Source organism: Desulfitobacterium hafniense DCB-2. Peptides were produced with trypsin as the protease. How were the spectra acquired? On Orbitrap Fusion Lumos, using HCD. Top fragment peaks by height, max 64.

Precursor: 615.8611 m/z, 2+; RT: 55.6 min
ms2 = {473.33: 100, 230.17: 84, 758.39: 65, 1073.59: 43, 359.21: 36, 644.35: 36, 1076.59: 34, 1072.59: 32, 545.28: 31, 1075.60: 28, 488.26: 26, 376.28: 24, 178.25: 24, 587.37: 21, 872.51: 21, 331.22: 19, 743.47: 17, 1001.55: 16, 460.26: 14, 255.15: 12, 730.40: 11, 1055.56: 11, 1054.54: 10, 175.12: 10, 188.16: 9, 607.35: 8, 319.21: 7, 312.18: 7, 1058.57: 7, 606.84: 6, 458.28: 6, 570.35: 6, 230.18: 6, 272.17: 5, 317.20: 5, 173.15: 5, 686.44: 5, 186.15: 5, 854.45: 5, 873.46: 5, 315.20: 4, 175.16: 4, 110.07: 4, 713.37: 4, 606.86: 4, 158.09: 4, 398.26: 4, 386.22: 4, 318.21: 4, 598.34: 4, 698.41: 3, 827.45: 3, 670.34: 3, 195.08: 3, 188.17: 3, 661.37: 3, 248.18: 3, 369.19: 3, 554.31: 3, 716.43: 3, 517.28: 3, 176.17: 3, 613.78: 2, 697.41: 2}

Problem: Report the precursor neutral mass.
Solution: A neutral mass of 1229.708 Da follows from (m/z − 1.00728) × 2.

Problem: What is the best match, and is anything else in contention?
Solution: {"[+229.1629]-EQ[+0.9840]GVNPK[+229.1629]": "firm"}

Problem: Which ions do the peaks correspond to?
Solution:
230.17,intact tag
331.22,a1
359.21,b1
376.28,y1
460.26,a2
473.33,y2
488.26,b2
517.28,a3
545.28,b3
570.35,y3-17
587.37,y3
606.86,precursor-18^2
607.35,precursor-17^2
644.35,b4
686.44,y4
730.40,a5
743.47,y5
758.39,b5
872.51,y6